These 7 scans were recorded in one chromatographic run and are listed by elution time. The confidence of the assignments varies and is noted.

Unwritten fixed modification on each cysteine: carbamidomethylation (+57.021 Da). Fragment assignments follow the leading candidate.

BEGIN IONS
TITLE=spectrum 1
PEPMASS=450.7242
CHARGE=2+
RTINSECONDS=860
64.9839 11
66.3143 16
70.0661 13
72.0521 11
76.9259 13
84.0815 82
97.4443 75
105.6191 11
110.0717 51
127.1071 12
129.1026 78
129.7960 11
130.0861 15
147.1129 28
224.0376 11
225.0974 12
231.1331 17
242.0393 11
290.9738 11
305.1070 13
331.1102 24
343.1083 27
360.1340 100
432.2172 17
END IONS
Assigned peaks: no ion series assigned
Peptide: no peptide assigned

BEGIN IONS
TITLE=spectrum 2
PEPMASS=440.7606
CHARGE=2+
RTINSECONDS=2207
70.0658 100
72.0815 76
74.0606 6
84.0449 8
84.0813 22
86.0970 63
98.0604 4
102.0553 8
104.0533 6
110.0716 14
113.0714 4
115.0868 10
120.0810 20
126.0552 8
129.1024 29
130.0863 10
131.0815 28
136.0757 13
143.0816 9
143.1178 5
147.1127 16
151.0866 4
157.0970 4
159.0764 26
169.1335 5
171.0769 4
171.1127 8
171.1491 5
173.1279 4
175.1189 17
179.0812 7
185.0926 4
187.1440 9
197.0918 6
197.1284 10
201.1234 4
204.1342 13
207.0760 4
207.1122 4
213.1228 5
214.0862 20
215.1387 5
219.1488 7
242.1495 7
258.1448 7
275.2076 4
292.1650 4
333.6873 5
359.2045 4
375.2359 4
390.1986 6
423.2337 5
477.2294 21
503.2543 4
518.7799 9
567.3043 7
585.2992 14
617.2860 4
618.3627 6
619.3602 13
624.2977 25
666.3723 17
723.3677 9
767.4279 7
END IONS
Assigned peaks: 147.1127 -> y1; 275.2076 -> y2; 767.4279 -> y6; 215.1387 -> b2; 129.1024 -> y1-H2O; 130.0863 -> y1-NH3; 197.1284 -> b2-H2O; 187.1440 -> a2; 74.0606 -> Imm-T; 84.0813 -> Imm-K-NH3; 86.0970 -> Imm-L/I; 136.0757 -> Imm-Y
Peptide: LTDLYKK
Posterior probability: 45%
Not ruled out: anything else (prob. 55%)

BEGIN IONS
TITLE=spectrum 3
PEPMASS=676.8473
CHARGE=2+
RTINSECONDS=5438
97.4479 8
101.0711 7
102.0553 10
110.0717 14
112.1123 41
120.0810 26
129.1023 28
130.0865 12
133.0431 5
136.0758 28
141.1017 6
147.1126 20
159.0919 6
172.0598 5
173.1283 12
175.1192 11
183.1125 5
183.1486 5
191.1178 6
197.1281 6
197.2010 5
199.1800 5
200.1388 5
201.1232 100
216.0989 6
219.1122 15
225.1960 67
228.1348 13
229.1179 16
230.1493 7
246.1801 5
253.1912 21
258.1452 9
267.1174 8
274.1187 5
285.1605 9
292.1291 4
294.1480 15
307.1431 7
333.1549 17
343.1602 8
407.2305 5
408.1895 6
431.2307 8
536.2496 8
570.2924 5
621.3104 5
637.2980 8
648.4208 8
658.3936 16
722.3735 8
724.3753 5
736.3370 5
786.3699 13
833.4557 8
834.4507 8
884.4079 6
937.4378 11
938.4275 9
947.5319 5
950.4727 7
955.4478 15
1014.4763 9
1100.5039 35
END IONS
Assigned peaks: no ion series assigned
Peptide: none found

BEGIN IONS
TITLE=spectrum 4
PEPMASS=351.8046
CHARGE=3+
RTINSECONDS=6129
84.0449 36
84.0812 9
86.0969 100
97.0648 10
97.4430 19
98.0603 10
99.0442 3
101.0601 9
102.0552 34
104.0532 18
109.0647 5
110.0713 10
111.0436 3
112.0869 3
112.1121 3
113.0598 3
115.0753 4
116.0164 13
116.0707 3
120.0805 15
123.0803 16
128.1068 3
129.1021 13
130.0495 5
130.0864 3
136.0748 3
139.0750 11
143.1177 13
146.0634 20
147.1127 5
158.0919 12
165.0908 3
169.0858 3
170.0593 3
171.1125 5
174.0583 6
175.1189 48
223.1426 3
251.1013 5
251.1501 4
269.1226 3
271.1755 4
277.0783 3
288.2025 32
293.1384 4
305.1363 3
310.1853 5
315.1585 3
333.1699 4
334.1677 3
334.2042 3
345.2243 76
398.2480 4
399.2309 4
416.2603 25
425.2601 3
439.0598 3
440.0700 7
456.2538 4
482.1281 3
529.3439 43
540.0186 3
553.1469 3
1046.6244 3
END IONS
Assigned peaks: no ion series assigned
Peptide: unassigned

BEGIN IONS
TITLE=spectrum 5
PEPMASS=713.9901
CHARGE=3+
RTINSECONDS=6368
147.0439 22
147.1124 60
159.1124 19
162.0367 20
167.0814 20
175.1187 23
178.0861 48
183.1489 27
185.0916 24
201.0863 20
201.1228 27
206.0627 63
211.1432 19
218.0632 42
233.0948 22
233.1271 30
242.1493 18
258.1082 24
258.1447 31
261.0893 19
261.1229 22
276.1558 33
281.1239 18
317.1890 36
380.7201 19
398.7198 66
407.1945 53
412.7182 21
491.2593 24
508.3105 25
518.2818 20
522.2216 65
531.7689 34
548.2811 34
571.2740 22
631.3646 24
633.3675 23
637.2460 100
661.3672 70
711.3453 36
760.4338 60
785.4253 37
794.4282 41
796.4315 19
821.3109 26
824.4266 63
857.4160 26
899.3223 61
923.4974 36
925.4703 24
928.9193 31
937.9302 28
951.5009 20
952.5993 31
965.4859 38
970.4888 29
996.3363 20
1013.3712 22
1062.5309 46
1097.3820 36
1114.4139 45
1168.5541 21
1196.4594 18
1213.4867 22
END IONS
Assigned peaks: no ion series assigned
Peptide: not identified

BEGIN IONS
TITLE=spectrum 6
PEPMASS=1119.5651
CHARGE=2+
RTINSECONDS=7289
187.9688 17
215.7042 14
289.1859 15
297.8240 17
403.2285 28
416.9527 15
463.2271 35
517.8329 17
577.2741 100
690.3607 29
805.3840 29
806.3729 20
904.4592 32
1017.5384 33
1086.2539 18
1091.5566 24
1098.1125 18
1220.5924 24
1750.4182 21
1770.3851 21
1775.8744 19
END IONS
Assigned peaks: no ion series assigned
Peptide: unidentified

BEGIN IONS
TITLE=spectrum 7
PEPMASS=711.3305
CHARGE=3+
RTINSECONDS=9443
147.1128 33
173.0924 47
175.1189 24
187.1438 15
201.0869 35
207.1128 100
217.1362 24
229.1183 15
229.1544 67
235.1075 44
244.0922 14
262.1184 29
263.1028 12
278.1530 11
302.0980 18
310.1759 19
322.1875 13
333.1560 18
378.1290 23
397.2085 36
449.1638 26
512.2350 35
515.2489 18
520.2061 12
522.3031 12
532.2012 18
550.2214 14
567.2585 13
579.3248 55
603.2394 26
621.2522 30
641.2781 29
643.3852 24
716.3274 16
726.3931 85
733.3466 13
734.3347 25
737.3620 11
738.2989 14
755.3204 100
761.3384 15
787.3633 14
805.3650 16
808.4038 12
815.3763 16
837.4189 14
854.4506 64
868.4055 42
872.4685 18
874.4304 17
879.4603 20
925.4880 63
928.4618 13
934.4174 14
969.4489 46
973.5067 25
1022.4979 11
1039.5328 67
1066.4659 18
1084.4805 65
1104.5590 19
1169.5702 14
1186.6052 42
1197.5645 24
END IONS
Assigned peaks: no ion series assigned
Peptide: unassigned

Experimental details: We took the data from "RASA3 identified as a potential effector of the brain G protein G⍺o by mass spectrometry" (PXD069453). The specimen is from Mus musculus. Conditions of this sample: material: whole brain lysate immunoprecipitate; treatment: control IgG IP; extract: gel plug in-gel tryptic digest. Digest: trypsin. The instrument was Q Exactive Plus, and the fragmentation method was HCD.